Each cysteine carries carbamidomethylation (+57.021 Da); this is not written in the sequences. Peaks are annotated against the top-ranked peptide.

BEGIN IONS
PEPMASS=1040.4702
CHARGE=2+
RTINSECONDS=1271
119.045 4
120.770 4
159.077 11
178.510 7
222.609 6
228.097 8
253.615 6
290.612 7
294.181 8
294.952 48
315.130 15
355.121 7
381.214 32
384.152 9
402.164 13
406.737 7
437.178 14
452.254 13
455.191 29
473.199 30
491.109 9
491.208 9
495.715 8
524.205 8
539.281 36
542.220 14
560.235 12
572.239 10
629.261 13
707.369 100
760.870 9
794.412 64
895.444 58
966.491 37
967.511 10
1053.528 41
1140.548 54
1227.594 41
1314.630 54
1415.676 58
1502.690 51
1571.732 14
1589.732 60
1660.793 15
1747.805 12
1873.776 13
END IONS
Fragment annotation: 294.18: y2 +FK | 381.21: y3 +S | 452.25: y4 +A | 539.28: y5 +S | 707.37: y7 +PA | 794.41: y8 +S | 895.44: y9 +T | 966.49: y10 +A | 1053.53: y11 +S | 1140.55: y12 +S | 1227.59: y13 +S | 1314.63: y14 +S | 1415.68: y15 +T | 1502.69: y16 +S | 1589.73: y17 +S | 1660.79: y18 +A | 1747.81: y19 +S | 159.08: b2 +SA | 491.21: b6 | 1571.73: y17-H2O | 228.10: b3-H2O | 315.13: b4-H2O | 402.16: b5-H2O | 473.20: b6-H2O | 560.24: b7-H2O
Call: SASSSASSTSSSSATSPASASFK (very strong, 99%)
Precursor mass error: +0.9 ppm
Intensity explained: 78%
Backbone bonds with an ion: 18 of 22
Source protein: Nuclear receptor subfamily 4immunitygroup A member 1 (NR4A1, P22736)
Measured neutral mass: 2078.926 Da

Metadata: The sample comes from Homo sapiens. Fragmentation was carried out by HCD.